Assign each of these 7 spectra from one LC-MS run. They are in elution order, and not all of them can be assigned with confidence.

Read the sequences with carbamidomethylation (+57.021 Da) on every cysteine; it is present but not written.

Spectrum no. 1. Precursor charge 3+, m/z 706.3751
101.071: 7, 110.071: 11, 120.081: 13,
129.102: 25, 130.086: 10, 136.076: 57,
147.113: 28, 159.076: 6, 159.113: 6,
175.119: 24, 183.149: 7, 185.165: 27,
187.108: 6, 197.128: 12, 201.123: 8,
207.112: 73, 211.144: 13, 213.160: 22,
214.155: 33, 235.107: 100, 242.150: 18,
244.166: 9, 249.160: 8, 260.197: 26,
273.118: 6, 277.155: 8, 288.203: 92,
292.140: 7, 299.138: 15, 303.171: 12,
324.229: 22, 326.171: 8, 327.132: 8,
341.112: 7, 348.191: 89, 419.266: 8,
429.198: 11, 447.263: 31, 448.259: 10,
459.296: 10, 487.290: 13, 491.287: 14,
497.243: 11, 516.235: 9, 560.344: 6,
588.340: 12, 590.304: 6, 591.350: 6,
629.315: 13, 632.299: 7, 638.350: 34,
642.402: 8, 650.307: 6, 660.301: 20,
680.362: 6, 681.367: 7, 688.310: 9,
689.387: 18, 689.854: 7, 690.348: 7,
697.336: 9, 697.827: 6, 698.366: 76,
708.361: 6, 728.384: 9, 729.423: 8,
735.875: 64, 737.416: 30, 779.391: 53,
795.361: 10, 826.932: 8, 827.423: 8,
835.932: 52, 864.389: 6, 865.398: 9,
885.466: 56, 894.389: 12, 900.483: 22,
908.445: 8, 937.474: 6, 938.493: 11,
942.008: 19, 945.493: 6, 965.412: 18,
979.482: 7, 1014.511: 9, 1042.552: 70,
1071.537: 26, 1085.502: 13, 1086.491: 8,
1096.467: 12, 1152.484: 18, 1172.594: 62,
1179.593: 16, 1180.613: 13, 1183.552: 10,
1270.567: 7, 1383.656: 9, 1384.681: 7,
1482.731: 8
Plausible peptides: {"AYIVLSPGHHPSEALAADIR": "99%"}
Modifications: none | Explained intensity: 49% | Bond coverage: 11 of 19 | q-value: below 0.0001 | Measured neutral mass: 2116.103 Da
Matched peaks: [(175.119, "y1"), (288.203, "y2"), (729.423, "y7"), (945.493, "y9"), (1042.552, "y10"), (590.304, "y11 2+"), (735.875, "y14 2+"), (779.391, "y15 2+"), (835.932, "y16 2+"), (885.466, "y17 2+"), (942.008, "y18 2+"), (235.107, "b2"), (348.191, "b3"), (447.263, "b4"), (560.344, "b5"), (826.932, "y16-H2O 2+"), (827.423, "y16-NH3 2+"), (207.112, "a2"), (419.266, "a4"), (185.165, "internal IV-CO"), (201.123, "internal LS"), (213.160, "internal IV"), (249.160, "internal YI-CO"), (277.155, "internal YI"), (292.140, "internal PGH"), (429.198, "internal PGHH"), (110.071, "Imm-H"), (136.076, "Imm-Y")]
Probably co-isolated: QLTGNYVFGSTVK, 2+, precursor 707.37. Ions: y1 147.113, b2 242.150, y6 638.350, y7 737.416, y8 900.483, y10 1071.537, y11 1172.594

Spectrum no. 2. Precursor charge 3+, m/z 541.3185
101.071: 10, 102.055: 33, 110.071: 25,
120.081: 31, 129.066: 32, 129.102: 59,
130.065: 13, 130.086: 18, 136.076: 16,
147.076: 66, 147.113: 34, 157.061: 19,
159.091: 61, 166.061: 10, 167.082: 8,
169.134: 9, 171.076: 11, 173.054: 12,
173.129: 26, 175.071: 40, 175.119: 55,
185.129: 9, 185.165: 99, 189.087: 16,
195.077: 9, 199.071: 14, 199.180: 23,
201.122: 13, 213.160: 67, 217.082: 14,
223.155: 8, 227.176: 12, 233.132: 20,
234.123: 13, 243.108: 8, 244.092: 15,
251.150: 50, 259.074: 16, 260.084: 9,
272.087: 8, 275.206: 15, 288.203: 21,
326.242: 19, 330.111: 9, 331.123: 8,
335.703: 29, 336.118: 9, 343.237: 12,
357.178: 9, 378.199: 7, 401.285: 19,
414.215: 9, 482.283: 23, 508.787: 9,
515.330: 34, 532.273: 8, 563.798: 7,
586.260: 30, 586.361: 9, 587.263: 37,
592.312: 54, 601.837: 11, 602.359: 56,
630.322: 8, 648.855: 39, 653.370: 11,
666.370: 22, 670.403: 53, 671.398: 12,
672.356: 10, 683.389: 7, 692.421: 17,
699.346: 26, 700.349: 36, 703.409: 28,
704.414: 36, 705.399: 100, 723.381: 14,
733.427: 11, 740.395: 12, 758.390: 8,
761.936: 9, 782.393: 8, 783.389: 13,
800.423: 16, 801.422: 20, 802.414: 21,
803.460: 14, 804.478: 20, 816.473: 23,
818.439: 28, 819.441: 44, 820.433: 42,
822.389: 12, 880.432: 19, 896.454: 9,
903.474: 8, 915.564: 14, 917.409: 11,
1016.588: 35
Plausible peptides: {"VILIGNVGADPEIRR": "99%"}
Modifications: none | Explained intensity: 26% | Bond coverage: 7 of 14 | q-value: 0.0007 | Measured neutral mass: 1620.934 Da
Matched peaks: [(175.119, "y1"), (670.403, "y5"), (335.703, "y5 2+"), (563.798, "y10 2+"), (592.312, "y11 2+"), (648.855, "y12 2+"), (705.399, "y13 2+"), (761.936, "y14 2+"), (213.160, "b2"), (326.242, "b3"), (653.370, "y5-NH3"), (896.454, "y8-NH3"), (185.165, "a2"), (244.092, "internal GAD"), (102.055, "Imm-E")]
Probably co-isolated: LHYGDLTDTSNLIR, 3+, precursor 539.95. Ions: b2 251.150, y2 288.203, y3 401.285, b3 414.215, y4 515.330, b5 586.260, y5 602.359, b6 699.346, y6 703.409, y7 818.439

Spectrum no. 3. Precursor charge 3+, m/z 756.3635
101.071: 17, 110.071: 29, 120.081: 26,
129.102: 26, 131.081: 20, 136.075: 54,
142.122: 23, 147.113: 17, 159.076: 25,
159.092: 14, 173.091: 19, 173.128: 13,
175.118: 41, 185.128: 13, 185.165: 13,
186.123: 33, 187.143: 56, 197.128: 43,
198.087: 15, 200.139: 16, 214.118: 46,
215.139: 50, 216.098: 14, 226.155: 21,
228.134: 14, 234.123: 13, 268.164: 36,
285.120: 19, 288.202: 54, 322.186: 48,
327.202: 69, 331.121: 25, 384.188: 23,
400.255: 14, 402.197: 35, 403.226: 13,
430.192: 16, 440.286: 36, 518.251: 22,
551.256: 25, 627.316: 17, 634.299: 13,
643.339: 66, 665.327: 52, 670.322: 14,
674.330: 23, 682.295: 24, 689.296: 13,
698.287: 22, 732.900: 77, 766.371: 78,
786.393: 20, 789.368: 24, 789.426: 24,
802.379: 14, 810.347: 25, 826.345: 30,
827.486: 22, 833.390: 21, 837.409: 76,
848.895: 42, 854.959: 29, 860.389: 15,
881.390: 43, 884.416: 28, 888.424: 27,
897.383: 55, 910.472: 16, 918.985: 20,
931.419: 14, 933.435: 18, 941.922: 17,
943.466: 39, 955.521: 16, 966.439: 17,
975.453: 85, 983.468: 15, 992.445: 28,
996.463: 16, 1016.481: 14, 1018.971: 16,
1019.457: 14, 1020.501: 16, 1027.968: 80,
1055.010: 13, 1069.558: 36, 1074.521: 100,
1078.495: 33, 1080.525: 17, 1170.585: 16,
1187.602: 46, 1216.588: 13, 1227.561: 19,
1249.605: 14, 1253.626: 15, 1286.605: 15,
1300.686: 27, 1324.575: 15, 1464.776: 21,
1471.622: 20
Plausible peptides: {"ASGSVVVAHYAGATVAQM[Oxidation]NDFR": "99%"}
Modifications: oxidation on M18 | Explained intensity: 21% | Bond coverage: 11 of 21 | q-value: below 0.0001 | Measured neutral mass: 2266.069 Da
Matched peaks: [(175.118, "y1"), (322.186, "y2"), (551.256, "y4"), (698.287, "y5"), (826.345, "y6"), (897.383, "y7"), (996.463, "y8"), (933.435, "y17 2+"), (1055.010, "y20 2+"), (159.076, "b2"), (216.098, "b3"), (402.197, "b5"), (1170.585, "b13"), (833.390, "y7-CH4SO"), (198.087, "b3-H2O"), (285.120, "b4-H2O"), (384.188, "b5-H2O"), (1253.626, "b14-H2O"), (627.316, "b14-H2O 2+"), (131.081, "a2"), (101.071, "Imm-Q"), (110.071, "Imm-H"), (120.081, "Imm-F"), (136.075, "Imm-Y")]
Probably co-isolated: LTATDAPKFEDNEATFDDLR, 3+, precursor 757.03. Ions: b2 215.139, y2 288.202, y3 403.226, y5 665.327, y6 766.371, y7 837.409, y12 1471.622

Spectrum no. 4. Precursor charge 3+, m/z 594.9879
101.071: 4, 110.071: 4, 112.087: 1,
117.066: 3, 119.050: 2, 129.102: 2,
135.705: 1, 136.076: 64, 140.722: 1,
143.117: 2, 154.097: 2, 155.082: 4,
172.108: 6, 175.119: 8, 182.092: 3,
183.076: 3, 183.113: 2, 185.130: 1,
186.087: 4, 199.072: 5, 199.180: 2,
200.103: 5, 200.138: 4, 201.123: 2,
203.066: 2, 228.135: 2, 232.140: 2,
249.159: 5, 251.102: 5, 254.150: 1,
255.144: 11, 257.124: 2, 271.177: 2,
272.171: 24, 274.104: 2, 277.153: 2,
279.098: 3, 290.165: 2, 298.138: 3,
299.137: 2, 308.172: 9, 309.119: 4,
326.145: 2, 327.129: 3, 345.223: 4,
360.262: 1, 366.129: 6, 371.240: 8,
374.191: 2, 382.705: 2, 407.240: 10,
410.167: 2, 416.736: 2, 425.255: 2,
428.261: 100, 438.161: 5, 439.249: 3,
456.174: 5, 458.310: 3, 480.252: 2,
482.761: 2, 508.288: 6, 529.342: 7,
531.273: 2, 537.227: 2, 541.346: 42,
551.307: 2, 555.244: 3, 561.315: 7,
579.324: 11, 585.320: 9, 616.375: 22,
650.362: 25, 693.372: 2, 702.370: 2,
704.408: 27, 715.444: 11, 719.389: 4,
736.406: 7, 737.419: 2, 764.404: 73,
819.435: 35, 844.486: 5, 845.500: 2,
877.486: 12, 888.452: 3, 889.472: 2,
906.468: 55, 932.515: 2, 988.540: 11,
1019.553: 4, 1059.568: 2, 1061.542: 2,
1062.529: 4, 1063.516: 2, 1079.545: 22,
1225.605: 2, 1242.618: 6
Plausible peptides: {"AVHVTAANISDYLGVPR": "99%"}
Modifications: none | Explained intensity: 78% | Bond coverage: 14 of 16 | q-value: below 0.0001 | Measured neutral mass: 1781.942 Da
Matched peaks: [(175.119, "y1"), (272.171, "y2"), (371.240, "y3"), (428.261, "y4"), (541.346, "y5"), (271.177, "y5 2+"), (704.408, "y6"), (819.435, "y7"), (906.468, "y8"), (1019.553, "y9"), (308.172, "b3"), (407.240, "b4"), (508.288, "b5"), (579.324, "b6"), (290.165, "b6 2+"), (650.362, "b7"), (764.404, "b8"), (382.705, "b8 2+"), (877.486, "b9"), (439.249, "b9 2+"), (482.761, "b10 2+"), (1079.545, "b11"), (1242.618, "b12"), (255.144, "y2-NH3"), (888.452, "y8-H2O"), (561.315, "b6-H2O"), (374.191, "b8-NH3 2+"), (1061.542, "b11-H2O"), (1062.529, "b11-NH3"), (531.273, "b11-H2O 2+"), (143.117, "a2"), (736.406, "a8"), (183.113, "internal VT-H2O"), (186.087, "internal AN"), (200.138, "internal NI-CO"), (201.123, "internal VT"), (203.066, "internal SD"), (228.135, "internal NI"), (249.159, "internal YL-CO"), (251.102, "internal DY-CO"), (254.150, "internal GVP"), (257.124, "internal AAN"), (277.153, "internal YL"), (279.098, "internal DY"), (366.129, "internal SDY"), (110.071, "Imm-H"), (112.087, "Imm-R-NH3"), (136.076, "Imm-Y")]

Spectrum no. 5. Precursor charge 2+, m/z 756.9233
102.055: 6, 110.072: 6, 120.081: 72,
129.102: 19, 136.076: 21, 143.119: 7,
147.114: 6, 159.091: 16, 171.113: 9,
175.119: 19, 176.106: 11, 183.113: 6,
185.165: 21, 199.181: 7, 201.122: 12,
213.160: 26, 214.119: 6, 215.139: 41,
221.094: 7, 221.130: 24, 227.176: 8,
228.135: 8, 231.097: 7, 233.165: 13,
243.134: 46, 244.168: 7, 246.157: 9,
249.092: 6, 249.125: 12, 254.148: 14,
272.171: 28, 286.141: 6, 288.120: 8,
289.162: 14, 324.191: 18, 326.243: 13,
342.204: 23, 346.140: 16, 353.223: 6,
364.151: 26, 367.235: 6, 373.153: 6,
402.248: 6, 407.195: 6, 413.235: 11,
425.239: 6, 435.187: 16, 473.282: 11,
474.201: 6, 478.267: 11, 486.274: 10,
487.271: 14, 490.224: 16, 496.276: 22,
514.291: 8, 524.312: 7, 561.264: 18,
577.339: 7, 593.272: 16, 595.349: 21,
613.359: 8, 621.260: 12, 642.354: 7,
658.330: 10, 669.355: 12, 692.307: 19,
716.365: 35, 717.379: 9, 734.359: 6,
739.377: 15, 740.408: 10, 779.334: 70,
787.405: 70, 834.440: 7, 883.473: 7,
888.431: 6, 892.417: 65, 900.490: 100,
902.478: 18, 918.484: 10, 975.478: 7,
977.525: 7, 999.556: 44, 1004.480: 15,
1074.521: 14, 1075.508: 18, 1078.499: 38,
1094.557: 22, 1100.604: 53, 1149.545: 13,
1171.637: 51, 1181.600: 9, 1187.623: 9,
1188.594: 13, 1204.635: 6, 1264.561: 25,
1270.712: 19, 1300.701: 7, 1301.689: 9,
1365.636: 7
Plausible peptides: {"EIVATVLANEAINR": "99%"}
Modifications: none | Explained intensity: 36% | Bond coverage: 11 of 13 | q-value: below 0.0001 | Measured neutral mass: 1511.832 Da
Matched peaks: [(175.119, "y1"), (289.162, "y2"), (402.248, "y3"), (473.282, "y4"), (716.365, "y6"), (787.405, "y7"), (900.490, "y8"), (999.556, "y9"), (1100.604, "y10"), (1171.637, "y11"), (1270.712, "y12"), (243.134, "b2"), (342.204, "b3"), (413.235, "b4"), (514.291, "b5"), (613.359, "b6"), (883.473, "y8-NH3"), (324.191, "b3-H2O"), (496.276, "b5-H2O"), (595.349, "b6-H2O"), (102.055, "a1"), (215.139, "a2")]
Probably co-isolated: FTDAWLSMAGNGDK, 2+, precursor 756.84. Ions: y1 147.114, b2 249.125, b3 364.151, b4 435.187, y5 490.224, y6 561.264, y7 692.307, y8 779.334, y9 892.417, y10 1078.499, y12 1264.561

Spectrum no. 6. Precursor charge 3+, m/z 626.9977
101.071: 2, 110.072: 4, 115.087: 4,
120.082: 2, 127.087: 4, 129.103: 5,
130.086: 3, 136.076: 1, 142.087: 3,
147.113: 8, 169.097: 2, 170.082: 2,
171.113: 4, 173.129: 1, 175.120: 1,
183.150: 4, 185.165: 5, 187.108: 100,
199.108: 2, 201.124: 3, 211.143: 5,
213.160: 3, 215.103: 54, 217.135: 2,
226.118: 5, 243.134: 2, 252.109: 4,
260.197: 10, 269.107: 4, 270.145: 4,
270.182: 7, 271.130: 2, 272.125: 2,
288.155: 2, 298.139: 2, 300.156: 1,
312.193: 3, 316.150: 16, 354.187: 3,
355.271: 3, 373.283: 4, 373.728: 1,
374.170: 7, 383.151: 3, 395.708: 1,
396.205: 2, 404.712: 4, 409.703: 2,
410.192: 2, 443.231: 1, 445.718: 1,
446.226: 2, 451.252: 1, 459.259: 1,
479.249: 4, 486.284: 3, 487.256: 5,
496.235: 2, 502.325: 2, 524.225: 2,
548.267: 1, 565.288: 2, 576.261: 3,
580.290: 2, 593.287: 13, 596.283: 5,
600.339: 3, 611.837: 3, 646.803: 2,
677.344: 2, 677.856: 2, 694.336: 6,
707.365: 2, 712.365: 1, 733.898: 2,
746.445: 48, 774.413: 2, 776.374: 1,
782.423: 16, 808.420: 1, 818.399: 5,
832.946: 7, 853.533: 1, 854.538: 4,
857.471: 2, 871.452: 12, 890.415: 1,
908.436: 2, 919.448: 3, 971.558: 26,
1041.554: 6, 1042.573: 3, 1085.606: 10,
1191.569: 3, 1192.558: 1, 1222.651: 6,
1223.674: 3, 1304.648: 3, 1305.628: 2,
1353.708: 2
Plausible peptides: {"DVTPLMHNPQPFEILK": "99%"}
Modifications: none | Explained intensity: 74% | Bond coverage: 12 of 15 | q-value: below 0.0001 | Measured neutral mass: 1877.971 Da
Matched peaks: [(147.113, "y1"), (260.197, "y2"), (373.283, "y3"), (502.325, "y4"), (746.445, "y6"), (373.728, "y6 2+"), (971.558, "y8"), (486.284, "y8 2+"), (1085.606, "y9"), (1222.651, "y10"), (611.837, "y10 2+"), (1353.708, "y11"), (733.898, "y12 2+"), (782.423, "y13 2+"), (832.946, "y14 2+"), (215.103, "b2"), (316.150, "b3"), (908.436, "b8"), (129.103, "y1-H2O"), (130.086, "y1-NH3"), (355.271, "y3-H2O"), (857.471, "y7-NH3"), (298.139, "b3-H2O"), (776.374, "b7-H2O"), (890.415, "b8-H2O"), (445.718, "b8-H2O 2+"), (187.108, "a2"), (288.155, "a3"), (171.113, "internal TP-CO"), (173.129, "internal VT-CO"), (183.150, "internal PL-CO"), (199.108, "internal TP"), (201.124, "internal VT"), (211.143, "internal PL"), (226.118, "internal PQ"), (243.134, "internal EI"), (252.109, "internal HN"), (269.107, "internal MH"), (312.193, "internal TPL"), (374.170, "internal PFE"), (383.151, "internal MHN"), (443.231, "internal TPLM"), (487.256, "internal PFEI"), (496.235, "internal LMHN"), (593.287, "internal PLMHN"), (600.339, "internal PFEIL"), (712.365, "internal PQPFEI"), (101.071, "Imm-Q"), (110.072, "Imm-H"), (120.082, "Imm-F")]

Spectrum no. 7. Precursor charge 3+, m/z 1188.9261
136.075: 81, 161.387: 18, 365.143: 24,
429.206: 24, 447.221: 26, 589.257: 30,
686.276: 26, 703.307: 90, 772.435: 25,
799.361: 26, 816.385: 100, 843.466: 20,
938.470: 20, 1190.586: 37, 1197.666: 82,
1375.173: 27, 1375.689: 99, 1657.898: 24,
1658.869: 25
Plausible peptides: {"[Gln->pyro-Glu]-QLSYNNINDTDAAYELVAEFLPEKAPACAIIK": "60%"}
Measured neutral mass: 3563.756 Da
Matched peaks: [(772.435, "y7"), (843.466, "y8"), (1197.666, "y11"), (1657.898, "y15"), (1375.173, "y25 2+"), (589.257, "b5"), (703.307, "b6"), (816.385, "b7"), (686.276, "b6-NH3"), (799.361, "b7-NH3"), (365.143, "internal SYN"), (447.221, "internal VAEF"), (136.075, "Imm-Y")]

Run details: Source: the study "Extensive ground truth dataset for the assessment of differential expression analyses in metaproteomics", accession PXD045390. Enzyme: trypsin. The instrument in this experiment was Orbitrap Exploris 480; ions were fragmented by HCD.